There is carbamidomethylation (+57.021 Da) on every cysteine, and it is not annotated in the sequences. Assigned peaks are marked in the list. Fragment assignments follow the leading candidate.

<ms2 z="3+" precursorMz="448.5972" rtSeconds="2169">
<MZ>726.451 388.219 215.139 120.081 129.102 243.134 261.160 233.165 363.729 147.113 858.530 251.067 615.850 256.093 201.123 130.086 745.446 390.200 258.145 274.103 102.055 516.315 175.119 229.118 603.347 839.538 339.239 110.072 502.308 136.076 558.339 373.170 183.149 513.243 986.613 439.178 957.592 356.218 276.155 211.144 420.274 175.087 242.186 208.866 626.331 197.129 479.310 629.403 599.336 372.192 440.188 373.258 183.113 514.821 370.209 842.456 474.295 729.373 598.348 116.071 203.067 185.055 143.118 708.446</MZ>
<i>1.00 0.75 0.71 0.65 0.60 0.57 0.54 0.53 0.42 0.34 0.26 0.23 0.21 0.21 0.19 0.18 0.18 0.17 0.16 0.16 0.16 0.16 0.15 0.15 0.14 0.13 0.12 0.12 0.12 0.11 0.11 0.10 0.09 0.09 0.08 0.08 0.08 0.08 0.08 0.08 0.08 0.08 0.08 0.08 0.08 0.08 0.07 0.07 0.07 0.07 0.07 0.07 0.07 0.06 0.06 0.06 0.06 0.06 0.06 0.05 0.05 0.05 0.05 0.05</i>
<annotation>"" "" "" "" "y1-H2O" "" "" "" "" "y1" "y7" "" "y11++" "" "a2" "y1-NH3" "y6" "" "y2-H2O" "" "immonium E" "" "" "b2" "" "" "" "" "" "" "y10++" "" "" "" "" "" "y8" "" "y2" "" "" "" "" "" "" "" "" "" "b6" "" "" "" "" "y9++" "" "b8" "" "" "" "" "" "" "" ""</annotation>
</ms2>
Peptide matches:
#1 IDSAVLKDILEK [99%]
Modified residues: none; Molecular formula: C60H106N14O20; Theoretical neutral mass: 1342.7708 Da; Precursor mass error: -0.8 ppm; Backbone bonds with an ion: 9 of 11; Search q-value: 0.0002; Neutral mass: 1342.770 Da; Stretches of unproven order: K7-D8

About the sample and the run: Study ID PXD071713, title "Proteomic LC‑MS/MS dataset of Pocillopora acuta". Sample organism: Pocillopora acuta. Sample details: material: whole larvae (pool of 10); time: planula larva. Digestion of the proteins employed trypsin. Fragmentation by HCD; spectra measured on Q Exactive HF.